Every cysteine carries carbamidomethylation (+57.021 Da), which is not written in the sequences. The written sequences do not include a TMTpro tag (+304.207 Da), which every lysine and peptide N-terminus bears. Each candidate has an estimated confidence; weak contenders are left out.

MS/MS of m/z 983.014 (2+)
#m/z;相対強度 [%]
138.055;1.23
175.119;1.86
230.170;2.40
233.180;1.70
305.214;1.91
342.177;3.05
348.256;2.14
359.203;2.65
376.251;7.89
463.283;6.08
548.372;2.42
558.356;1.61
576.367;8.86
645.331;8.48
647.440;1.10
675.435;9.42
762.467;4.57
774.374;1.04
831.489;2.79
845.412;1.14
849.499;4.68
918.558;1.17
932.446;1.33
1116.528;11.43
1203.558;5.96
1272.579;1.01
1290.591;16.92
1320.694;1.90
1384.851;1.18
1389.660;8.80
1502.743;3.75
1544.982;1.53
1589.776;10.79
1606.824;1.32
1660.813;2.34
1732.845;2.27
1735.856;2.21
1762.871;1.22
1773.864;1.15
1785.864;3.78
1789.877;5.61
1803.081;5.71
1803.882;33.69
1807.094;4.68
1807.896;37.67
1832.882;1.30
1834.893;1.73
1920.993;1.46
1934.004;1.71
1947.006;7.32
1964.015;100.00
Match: ASLVSSPSSAEGTQPSR
Confidence: confident, 99%
Molecular formula: C75[13C]7H138N22[15N]2O31
Matched intensity: 38%
Bonds covered: 12 of 16
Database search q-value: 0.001
Species: Rattus norvegicus
Neutral mass: 1964.013 Da
Specificity: one end was not made by the enzyme
Peak annotations: 175.119 -> y(1), 305.214 -> intact tag, 342.177 -> y(3)-NH3, 348.256 -> a(1), 359.203 -> y(3), 376.251 -> b(1), 463.283 -> b(2), 548.372 -> a(3), 558.356 -> b(3)-H2O, 576.367 -> b(3), 645.331 -> y(6), 647.440 -> a(4), 675.435 -> b(4), 762.467 -> b(5), 774.374 -> y(7), 831.489 -> b(6)-H2O, 845.412 -> y(8), 849.499 -> b(6), 932.446 -> y(9), 1116.528 -> y(11), 1203.558 -> y(12), 1272.579 -> y(13)-H2O, 1290.591 -> y(13), 1320.694 -> b(11), 1389.660 -> y(14), 1502.743 -> y(15), 1589.776 -> y(16), 1606.824 -> b(14)

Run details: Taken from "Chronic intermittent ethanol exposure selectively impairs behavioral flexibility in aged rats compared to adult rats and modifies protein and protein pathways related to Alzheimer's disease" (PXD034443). This sample is of Rattus norvegicus origin. Enzymatic digestion was performed using trypsin. Mass spectrometer: Q Exactive HF.